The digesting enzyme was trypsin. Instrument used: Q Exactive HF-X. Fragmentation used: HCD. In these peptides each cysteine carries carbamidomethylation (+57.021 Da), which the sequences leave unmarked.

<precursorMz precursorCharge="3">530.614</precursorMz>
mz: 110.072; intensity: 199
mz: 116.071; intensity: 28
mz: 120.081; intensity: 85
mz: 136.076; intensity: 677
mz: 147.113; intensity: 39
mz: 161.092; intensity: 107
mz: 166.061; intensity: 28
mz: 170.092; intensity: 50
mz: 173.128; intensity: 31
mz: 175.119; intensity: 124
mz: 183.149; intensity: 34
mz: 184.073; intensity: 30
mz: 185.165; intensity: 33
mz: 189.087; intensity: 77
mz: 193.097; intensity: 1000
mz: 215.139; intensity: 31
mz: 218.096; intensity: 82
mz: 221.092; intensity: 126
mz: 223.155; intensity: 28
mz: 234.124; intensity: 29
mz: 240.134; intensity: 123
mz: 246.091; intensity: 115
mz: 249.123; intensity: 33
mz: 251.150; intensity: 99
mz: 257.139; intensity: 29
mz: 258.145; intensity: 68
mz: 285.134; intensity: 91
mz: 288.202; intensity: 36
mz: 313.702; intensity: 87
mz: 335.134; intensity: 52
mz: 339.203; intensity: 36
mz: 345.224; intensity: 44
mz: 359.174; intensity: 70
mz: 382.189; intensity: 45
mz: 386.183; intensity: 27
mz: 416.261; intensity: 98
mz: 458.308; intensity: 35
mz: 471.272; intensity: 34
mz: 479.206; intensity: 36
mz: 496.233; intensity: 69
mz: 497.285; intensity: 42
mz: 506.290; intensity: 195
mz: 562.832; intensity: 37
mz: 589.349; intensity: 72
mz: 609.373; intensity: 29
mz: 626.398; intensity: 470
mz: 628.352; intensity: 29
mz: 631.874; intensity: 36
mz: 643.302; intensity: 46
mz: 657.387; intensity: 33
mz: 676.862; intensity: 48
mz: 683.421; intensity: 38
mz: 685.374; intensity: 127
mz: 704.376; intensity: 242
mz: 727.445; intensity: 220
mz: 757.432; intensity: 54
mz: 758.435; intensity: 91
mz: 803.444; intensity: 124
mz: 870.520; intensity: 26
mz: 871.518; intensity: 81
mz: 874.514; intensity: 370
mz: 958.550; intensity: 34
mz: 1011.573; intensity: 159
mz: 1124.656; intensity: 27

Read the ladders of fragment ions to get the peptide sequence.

Neutral precursor mass: 1588.820 Da, from m/z 530.614 at charge 3+.

We read the y series from the C-terminus, starting from water plus a proton (19.018):
y1 175.119: +156.101 = R
y2 288.202: +113.083 = L/I
y3 416.261: +128.059 = Q
y5 626.398: +210.137 = a gap that could be L/I + P
y6 727.445: +101.047 = T
y7 874.514: +147.069 = F
y8 1011.573: +137.059 = H
y9 1124.656: +113.083 = L/I
Intact peptide (MH+) less the final y ion: 465.17 = an unread stretch

b ladder, starting at 1.007 for a proton, read from the N-terminus:
b2 221.092: +220.085 = a gap that could be G + Y
b3 335.134: +114.042 = N

b 335.134 plus y 1124.656 differs from the neutral mass plus two protons by 131.04 = M

Reading, N- to C-terminus: [gap 220.085]NMLHFT[gap 210.137]QLR (unresolved stretches are given as masses). L = Leu or Ile.

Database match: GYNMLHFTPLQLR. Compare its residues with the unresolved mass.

Gap 220.085 -> GY (220.085)
Gap 210.137 -> PL (210.137)
Calculated mass 1588.818 Da; observed 1588.820 Da.

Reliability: 99%
Peak identities: [(175.119, "y1"), (288.202, "y2"), (416.261, "y3"), (626.398, "y5"), (313.702, "y5(2+)"), (727.445, "y6"), (874.514, "y7"), (1011.573, "y8"), (506.290, "y8(2+)"), (1124.656, "y9"), (562.832, "y9(2+)"), (628.352, "y10(2+)"), (685.374, "y11(2+)"), (221.092, "b2"), (335.134, "b3"), (609.373, "y5-17"), (497.285, "y8-18(2+)"), (676.862, "y11-17(2+)"), (643.302, "b11-17(2+)"), (193.097, "a2"), (218.096, "internal-NM-28"), (223.155, "internal-LH-28"), (246.091, "internal-NM"), (249.123, "internal-FT"), (251.150, "internal-LH"), (257.139, "internal-HF-28"), (285.134, "internal-HF"), (339.203, "internal-PLQ"), (359.174, "internal-NML"), (382.189, "internal-MLH"), (386.183, "internal-HFT"), (496.233, "internal-NMLH"), (110.072, "immonium H"), (120.081, "immonium F"), (136.076, "immonium Y")]
Likely interfering peptide: GSLVDMLAVR, 2+, precursor 530.79. Ions: b3 258.145, y3 345.224, y4 458.308, y5 589.349, y6 704.376, y7 803.444